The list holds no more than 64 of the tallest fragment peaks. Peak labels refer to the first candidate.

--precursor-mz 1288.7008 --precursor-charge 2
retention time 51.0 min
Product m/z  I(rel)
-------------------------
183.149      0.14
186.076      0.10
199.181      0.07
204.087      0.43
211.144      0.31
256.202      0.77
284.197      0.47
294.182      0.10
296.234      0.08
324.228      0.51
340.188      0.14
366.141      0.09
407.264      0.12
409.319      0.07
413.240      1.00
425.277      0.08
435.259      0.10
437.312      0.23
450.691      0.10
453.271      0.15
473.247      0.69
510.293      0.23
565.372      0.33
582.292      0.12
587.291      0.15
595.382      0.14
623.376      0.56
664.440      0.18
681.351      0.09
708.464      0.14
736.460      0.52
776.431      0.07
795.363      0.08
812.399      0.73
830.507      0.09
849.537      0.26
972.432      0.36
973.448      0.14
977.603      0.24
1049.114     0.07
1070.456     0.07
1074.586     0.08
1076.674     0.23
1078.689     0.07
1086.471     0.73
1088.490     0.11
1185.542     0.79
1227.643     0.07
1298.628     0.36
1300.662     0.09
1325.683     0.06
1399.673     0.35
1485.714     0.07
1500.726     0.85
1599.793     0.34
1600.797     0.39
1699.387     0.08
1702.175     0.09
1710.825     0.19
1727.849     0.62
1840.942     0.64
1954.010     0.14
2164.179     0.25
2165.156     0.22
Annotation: {"413.24": "b3", "1500.73": "y13", "1185.54": "y10", "256.20": "a2", "812.40": "y7", "1086.47": "y9", "473.25": "y4", "1840.94": "y16", "1727.85": "y15", "623.38": "b5", "736.46": "b6", "324.23": "PLI internal", "284.20": "b2", "1600.80": "y14+i", "972.43": "y8", "1298.63": "y11", "1399.67": "y12", "1599.79": "y14", "565.37": "PLIIQ internal", "211.14": "PL internal", "849.54": "b7", "977.60": "b8", "510.29": "b4", "1076.67": "b9", "437.31": "PLII internal", "1710.83": "y15-NH3", "664.44": "PLIIQV internal", "453.27": "LEPL internal", "587.29": "y5", "1954.01": "y17", "183.15": "PL-CO internal", "340.19": "LEP internal", "708.46": "a6", "595.38": "a5"}
Plausible peptides:
1. [+57.0215]-LLEPLIIQVTTLVNC[+57.0215]PQNPSNR, 0.75
Precursor neutral mass: 2575.387 Da

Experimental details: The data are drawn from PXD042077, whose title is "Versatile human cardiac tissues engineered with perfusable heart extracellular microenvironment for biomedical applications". Taxon: Sus scrofa domesticus. The digesting enzyme was trypsin. The instrument in this experiment was Q Exactive HF; ions were fragmented by HCD.